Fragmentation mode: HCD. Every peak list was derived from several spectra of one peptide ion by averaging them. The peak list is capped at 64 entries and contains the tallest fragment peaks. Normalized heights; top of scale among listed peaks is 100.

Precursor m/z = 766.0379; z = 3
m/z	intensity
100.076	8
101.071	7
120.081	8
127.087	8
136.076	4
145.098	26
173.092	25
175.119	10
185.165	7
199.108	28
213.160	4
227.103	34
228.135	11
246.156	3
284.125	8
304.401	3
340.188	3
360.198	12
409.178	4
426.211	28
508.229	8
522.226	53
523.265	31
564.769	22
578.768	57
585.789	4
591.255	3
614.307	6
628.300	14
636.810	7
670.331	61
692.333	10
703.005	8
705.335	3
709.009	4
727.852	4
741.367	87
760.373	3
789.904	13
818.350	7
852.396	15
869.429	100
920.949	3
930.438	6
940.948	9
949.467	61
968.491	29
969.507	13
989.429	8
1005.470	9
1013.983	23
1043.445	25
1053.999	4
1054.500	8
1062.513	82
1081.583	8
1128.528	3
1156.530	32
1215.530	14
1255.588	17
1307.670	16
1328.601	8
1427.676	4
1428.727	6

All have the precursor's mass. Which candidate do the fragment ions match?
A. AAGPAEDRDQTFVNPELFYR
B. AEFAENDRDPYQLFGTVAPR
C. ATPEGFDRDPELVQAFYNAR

Result: C, ATPEGFDRDPELVQAFYNAR. The matched b and y ions number 1 for A, 1 for B and 20 for C.

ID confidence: 0.99
Annotation:
* 175.119 = y(1) +R
* 246.156 = y(2) +A
* 360.198 = y(3) +N
* 523.265 = y(4) +Y
* 670.331 = y(5) +F
* 741.367 = y(6) +A
* 869.429 = y(7) +Q
* 968.491 = y(8) +V
* 1081.583 = y(9) +L
* 1307.670 = y(11) +PE
* 789.904 = y(13)^2 +RD
* 920.949 = y(15)^2 +FD
* 949.467 = y(16)^2 +G
* 1013.983 = y(17)^2 +E
* 1062.513 = y(18)^2 +P
* 173.092 = b(2) +AT
* 989.429 = b(9)
* 1215.530 = b(11) +PE
* 1328.601 = b(12) +L
* 1427.676 = b(13) +V
* 852.396 = y(7)-NH3
* 940.948 = y(16)-NH3^2
* 1005.470 = y(17)-NH3^2
* 1053.999 = y(18)-NH3^2
* 705.335 = b(13)-H2O^2
* 145.098 = a(2)
* 760.373 = parent-NH3^3
* 185.165 = internal-LV-CO
* 199.108 = internal-TP
* 213.160 = internal-LV
* 227.103 = internal-PE
* 228.135 = internal-VQ
* 284.125 = internal-PEG
* 340.188 = internal-PEL
* 101.071 = imm(Q)
* 120.081 = imm(F)
* 136.076 = imm(Y)
* 969.507 = y(8) iso1
* 1054.500 = y(18)-NH3^2 iso1